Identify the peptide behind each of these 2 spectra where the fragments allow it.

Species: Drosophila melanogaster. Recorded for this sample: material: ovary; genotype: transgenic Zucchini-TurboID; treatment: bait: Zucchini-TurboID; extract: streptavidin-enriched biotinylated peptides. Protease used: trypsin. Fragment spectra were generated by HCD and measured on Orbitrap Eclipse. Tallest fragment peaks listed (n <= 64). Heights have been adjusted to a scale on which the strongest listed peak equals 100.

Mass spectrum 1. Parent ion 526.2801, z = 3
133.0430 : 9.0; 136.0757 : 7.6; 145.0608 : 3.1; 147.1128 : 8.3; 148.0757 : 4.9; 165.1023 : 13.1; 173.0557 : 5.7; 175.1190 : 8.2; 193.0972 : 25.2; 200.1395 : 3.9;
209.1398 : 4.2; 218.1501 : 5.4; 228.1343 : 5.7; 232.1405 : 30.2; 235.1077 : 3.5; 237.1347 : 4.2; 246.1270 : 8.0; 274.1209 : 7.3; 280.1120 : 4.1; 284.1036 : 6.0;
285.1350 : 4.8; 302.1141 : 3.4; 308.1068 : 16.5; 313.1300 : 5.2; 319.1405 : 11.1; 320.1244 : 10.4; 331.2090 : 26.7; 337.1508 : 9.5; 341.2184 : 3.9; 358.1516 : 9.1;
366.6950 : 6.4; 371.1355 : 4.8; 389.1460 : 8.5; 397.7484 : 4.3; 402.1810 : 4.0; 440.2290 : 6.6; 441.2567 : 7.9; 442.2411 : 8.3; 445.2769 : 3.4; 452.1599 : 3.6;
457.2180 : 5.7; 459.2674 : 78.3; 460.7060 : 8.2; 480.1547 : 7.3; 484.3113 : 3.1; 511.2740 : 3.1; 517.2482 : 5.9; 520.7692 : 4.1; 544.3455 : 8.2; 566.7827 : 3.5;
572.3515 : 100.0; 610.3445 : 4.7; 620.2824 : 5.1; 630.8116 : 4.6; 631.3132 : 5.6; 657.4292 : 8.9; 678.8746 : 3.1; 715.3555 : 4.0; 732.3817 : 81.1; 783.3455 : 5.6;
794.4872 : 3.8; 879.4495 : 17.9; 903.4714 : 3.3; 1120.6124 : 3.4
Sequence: [Carbamidomethyl]-YHVYYHLVQVAK
Reliability: more likely than not, 80%
Alternative assignments: YH[Carbamidomethyl]VYYHLVQVAK - less likely, 5%; another sequence or form - less likely, 15%
The fragments leave the site open.
Measured neutral mass: 1575.818 Da
Explained peaks for the first candidate: 136.0757 = Y immonium; 147.1128 = y1; 193.0972 = a1; 200.1395 = y2-H2O; 218.1501 = y2; 358.1516 = b2; 397.7484 = y7 2+; 445.2769 = y4; 457.2180 = b3; 460.7060 = b6 2+; 517.2482 = b7 2+; 544.3455 = y5; 566.7827 = b8 2+; 610.3445 = y10 2+; 620.2824 = b4; 630.8116 = b9 2+; 631.3132 = b9 2+ iso1; 657.4292 = y6; 678.8746 = y11 2+; 783.3455 = b5; 794.4872 = y7; 1120.6124 = y9

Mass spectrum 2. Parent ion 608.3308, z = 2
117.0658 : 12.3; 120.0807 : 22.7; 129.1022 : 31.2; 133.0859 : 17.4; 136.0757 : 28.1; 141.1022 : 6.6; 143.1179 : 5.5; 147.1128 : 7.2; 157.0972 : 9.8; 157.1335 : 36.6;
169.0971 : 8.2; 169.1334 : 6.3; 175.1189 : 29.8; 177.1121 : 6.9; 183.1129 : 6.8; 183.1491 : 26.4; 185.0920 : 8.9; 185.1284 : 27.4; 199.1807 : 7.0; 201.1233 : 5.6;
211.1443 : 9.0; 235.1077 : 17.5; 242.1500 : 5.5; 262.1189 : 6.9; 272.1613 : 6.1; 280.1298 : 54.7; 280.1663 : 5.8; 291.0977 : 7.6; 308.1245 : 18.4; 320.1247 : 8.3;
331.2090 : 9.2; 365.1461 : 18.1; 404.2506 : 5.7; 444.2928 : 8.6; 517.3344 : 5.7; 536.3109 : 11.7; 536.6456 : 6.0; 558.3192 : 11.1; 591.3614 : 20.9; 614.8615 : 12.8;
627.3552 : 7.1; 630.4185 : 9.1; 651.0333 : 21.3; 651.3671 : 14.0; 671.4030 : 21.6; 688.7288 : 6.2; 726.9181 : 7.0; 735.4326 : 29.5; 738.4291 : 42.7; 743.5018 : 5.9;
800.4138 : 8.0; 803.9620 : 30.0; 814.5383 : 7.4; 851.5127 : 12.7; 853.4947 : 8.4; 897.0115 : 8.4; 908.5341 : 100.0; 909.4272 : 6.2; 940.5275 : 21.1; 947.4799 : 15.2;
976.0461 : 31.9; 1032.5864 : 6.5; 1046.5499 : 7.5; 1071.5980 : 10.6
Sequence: [Carbamidomethyl]-SYGLFFLGVR
Reliability: more likely than not, 75%
Alternative assignments: another sequence or form - less likely, 25%
Measured neutral mass: 1214.647 Da
Explained peaks: 117.0658 = a1; 120.0807 = F immonium; 129.1022 = int(GV-CO); 136.0757 = Y immonium; 157.0972 = int(GV); 175.1189 = y1; 280.1298 = a2; 308.1245 = b2; 331.2090 = y3; 365.1461 = b3; 444.2928 = y4; 591.3614 = y5; 738.4291 = y6; 851.5127 = y7; 908.5341 = y8; 1071.5980 = y9